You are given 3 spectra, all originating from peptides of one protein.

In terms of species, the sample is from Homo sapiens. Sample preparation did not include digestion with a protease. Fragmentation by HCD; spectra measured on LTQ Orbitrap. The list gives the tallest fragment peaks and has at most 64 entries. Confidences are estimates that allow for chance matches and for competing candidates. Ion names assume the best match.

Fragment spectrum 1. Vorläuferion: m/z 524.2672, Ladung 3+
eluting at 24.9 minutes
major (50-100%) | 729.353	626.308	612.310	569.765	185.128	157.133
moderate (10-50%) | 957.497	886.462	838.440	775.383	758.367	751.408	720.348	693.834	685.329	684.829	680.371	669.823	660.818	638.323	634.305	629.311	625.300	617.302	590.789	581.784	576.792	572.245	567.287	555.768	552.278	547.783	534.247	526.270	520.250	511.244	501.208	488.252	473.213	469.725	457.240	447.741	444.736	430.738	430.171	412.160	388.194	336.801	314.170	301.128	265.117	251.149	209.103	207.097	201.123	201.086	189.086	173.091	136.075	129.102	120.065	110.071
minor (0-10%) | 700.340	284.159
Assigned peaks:
120.065,y1
207.097,y2
457.240,y4
758.367,y7
886.462,y8
957.497,y9
547.783,y10^2
629.311,y11^2
693.834,y12^2
729.353,y13^2
185.128,b2
314.170,b3
685.329,b6
626.308,b11^2
189.086,y2-H2O
684.829,y12-H2O^2
720.348,y13-H2O^2
617.302,b11-H2O^2
157.133,a2
173.091,internal AT
201.086,internal AE
201.123,internal LS
209.103,internal HA
251.149,internal HL
301.128,internal YH
412.160,internal EYH-H2O
430.171,internal EYH
501.208,internal AEYH
110.071,immonium H
136.075,immonium Y
Candidate sequences:
  LAEYHAKATEHLST [near certain, 99%]

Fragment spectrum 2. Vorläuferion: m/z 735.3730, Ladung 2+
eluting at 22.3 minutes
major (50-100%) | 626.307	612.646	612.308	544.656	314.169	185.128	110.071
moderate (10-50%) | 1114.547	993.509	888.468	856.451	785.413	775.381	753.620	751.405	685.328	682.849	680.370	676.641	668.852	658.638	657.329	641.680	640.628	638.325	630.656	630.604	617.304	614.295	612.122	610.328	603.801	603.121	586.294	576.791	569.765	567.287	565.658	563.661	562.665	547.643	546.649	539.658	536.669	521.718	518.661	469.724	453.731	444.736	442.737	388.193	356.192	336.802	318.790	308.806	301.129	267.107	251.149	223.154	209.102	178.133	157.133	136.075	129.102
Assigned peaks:
356.192,y3
785.413,y7
856.451,y8
993.509,y9
185.128,b2
314.169,b3
614.295,b5
685.328,b6
442.737,b8^2
1114.547,b10
626.307,b11^2
682.849,b12^2
617.304,b11-H2O^2
157.133,a2
586.294,a5
110.071,immonium H
136.075,immonium Y
Candidate sequences:
  LAEYHAKATEHLS [near certain, 99%]

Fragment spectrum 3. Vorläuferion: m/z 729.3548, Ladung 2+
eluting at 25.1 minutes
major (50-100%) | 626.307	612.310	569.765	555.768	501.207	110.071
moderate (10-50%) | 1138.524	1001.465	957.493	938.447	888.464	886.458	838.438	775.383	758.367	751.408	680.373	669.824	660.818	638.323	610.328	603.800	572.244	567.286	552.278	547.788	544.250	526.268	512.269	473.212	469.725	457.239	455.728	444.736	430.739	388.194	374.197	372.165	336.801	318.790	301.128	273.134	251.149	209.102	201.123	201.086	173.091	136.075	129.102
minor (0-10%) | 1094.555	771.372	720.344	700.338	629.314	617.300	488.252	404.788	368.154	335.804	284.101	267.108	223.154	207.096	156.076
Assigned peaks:
207.096,y2
457.239,y4
758.367,y7
886.458,y8
957.493,y9
1094.555,y10
629.314,y11^2
201.086,b2
501.207,b4
572.244,b5
700.338,b6
771.372,b7
1001.465,b9
1138.524,b10
569.765,b10^2
626.307,b11^2
669.824,b12^2
617.300,b11-H2O^2
660.818,b12-H2O^2
173.091,a2
473.212,a4
544.250,a5
720.344,precursor-H2O^2
201.123,internal LS
209.102,internal HA
223.154,internal HL-CO
251.149,internal HL
267.108,internal EH
273.134,internal YH-CO
301.128,internal YH
368.154,internal TEH
372.165,internal YHA
110.071,immonium H
136.075,immonium Y
Candidate sequences:
  AEYHAKATEHLST [near certain, 99%]

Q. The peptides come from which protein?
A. Apolipoprotein A-I (APOA1, P02647).

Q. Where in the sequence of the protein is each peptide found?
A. LAEYHAKATEHLS (213-225), LAEYHAKATEHLST (213-226), AEYHAKATEHLST (214-226).

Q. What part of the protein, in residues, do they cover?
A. 14/267 residues (5%).